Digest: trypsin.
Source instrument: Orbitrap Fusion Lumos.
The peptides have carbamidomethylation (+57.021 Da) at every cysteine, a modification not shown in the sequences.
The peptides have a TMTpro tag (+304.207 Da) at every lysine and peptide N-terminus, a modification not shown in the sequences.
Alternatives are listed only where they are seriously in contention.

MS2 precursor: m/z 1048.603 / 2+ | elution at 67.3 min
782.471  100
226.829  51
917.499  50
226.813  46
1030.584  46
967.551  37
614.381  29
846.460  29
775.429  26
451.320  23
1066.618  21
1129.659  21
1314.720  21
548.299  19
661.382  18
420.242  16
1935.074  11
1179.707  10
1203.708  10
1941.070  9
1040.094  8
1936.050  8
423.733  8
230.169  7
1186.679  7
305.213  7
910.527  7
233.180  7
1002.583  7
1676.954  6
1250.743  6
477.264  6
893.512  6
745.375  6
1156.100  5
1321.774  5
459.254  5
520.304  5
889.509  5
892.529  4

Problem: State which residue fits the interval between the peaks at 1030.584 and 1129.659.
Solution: The difference is 99.075, which corresponds to valine (V), residue mass 99.068.

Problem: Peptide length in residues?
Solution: Residue count: 15.

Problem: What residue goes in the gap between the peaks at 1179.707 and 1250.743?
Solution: For a gap of 71.036, the match is alanine (A), with residue mass 71.037.

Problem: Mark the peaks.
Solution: 451.32 [y1]; 614.38 [y2]; 782.47 [y4]; 910.53 [y5]; 967.55 [y6]; 1066.62 [y7]; 1179.71 [y8]; 1250.74 [y9]; 1321.77 [y10]; 1676.95 [y14]; 420.24 [b1]; 477.26 [b2]; 548.30 [b3]; 661.38 [b4]; 775.43 [b5]; 846.46 [b6]; 917.50 [b7]; 1030.58 [b8]; 1129.66 [b9]; 1186.68 [b10]; 1314.72 [b11]; 893.51 [y5-NH3]; 459.25 [b2-H2O]; 520.30 [a3]; 889.51 [a7]; 1002.58 [a8]; 1040.09 [parent-NH3++]; 305.21 [intact tag]

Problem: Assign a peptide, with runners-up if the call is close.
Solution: N(+0.98)GALNAAIVGQPAYK
Reliability: secure

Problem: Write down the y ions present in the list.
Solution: y1, y2, y4, y5, y6, y7, y8, y9, y10 and y14.

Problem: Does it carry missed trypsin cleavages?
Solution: No site was missed.

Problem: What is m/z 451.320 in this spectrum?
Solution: The peak at m/z 451.320 belongs to y1, i.e. the last residue (K), charge 1+.